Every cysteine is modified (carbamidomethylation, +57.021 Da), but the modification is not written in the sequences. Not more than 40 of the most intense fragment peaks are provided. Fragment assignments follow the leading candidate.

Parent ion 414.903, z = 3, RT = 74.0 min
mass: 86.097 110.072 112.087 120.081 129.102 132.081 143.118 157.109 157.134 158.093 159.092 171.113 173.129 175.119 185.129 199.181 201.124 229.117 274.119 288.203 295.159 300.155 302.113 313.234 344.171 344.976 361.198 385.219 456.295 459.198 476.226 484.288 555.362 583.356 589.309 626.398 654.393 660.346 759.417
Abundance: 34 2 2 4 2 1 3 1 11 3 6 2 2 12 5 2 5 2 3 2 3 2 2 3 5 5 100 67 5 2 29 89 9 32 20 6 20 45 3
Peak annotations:
| m/z | ion |
|---|---|
| 175.12 | y(1) +R |
| 361.20 | y(2) +W |
| 476.23 | y(3) +D |
| 589.31 | y(4) +L |
| 295.16 | y(4)^2 |
| 660.35 | y(5) +A |
| 759.42 | y(6) +V |
| 385.22 | b(3) +RLD |
| 484.29 | b(4) +V |
| 583.36 | b(5) +V |
| 654.39 | b(6) +A |
| 157.11 | y(1)-H2O |
| 158.09 | y(1)-NH3 |
| 344.17 | y(2)-NH3 |
| 459.20 | y(3)-NH3 |
| 456.30 | a(4) |
| 555.36 | a(5) |
| 626.40 | a(6) |
| 143.12 | int VA-CO |
| 157.13 | int AL-CO |
| 171.11 | int VA |
| 185.13 | int AL |
| 201.12 | int LD-CO |
| 229.12 | int LD |
| 274.12 | int DW-CO |
| 300.16 | int ALD |
| 302.11 | int DW |
| 86.10 | imm. L/I |
| 112.09 | imm. R-NH3 |
| 159.09 | imm. W |
Top candidate: RLDVVALDWR
Probability correct: 0.99
Also possible: none close
Chemical formula: C56H91N17O15 | Calculated monoisotopic mass: 1241.6881 Da | Matched intensity: 96% | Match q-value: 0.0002 | Neutral mass: 1241.687 Da | Residues the ladder does not order: R1-D3

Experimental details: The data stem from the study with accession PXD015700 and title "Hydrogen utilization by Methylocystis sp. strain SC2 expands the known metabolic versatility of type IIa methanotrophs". Sample: Methylocystis hydrogenophila. Experimental condition: strain: SC2; material: cells. Peptides were generated by digestion with trypsin. The measurements were made on Q Exactive.